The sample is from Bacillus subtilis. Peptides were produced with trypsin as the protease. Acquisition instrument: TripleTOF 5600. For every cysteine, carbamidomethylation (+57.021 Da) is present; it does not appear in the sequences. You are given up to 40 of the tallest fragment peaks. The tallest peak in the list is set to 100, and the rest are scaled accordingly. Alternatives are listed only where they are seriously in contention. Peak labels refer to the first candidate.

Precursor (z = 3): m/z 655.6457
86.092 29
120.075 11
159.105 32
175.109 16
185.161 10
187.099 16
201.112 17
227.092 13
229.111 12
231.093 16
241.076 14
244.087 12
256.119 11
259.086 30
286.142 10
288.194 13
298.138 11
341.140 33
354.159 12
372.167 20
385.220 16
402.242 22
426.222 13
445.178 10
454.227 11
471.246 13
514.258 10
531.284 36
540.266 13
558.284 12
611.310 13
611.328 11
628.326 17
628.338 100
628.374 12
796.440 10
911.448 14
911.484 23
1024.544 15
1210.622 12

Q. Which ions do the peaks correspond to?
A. 402.242 is y3 +NIR; 531.284 is y4 +E; 628.338 is y5 +P; 558.284 is b5; 385.220 is y3-NH3; 514.258 is y4-NH3; 611.310 is y5-NH3; 796.440 is y7-H3PO4; 911.448 is y8-H3PO4; 1024.544 is y9-H3PO4; 1210.622 is y11-H3PO4; 298.138 is b3-H2O; 540.266 is b5-H2O; 286.142 is internal-VAD; 454.227 is internal-PENI; 471.246 is internal-VEEL

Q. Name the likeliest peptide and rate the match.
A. {"SVEELVADLDS(+79.97)VPENIR": 0.99}

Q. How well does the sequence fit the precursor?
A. The theoretical m/z is 655.6453, which gives an error of +0.7 ppm.

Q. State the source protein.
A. Superoxide dismutase [Mn] (sodA, P54375), residues 53 to 69.

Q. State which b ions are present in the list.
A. b5.

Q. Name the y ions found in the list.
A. y3, y4 and y5.